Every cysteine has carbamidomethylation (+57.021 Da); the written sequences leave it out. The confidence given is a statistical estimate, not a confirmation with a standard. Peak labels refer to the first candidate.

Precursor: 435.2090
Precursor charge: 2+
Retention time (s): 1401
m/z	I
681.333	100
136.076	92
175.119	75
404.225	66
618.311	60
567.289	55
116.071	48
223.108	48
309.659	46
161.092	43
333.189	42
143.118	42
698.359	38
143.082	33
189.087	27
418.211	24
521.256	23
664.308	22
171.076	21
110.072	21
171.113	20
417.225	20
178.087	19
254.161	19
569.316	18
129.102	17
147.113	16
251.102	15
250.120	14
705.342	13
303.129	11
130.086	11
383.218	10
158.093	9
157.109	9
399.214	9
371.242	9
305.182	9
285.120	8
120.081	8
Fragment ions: 175.119 is y1 +R; 333.189 is y3 +SA; 404.225 is y4 +A; 567.289 is y5 +Y; 681.333 is y6 +N; 189.087 is b2 +ST; 303.129 is b3 +N; 157.109 is y1-H2O; 158.093 is y1-NH3; 664.308 is y6-NH3; 171.076 is b2-H2O; 285.120 is b3-H2O; 161.092 is a2; 136.076 is imm Y
Best candidate: STNYASAR [almost certain, 99%]
Mods: none
Chemical formula: C35H56N12O14
Calculated monoisotopic mass: 868.4039 Da
Precursor error: -0.5 ppm
Bond coverage: 5 of 7
Protein: GDP-L-fucose synthase (TSTA3, A0A8V0XUH8)
Measured neutral mass: 868.403 Da
Peptide ends: one end was not made by the enzyme
Order not fixed by the main ion series: S1-T2, S6-A7

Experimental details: Proteolysis was carried out with trypsin. How were the spectra acquired? On Q Exactive, using HCD.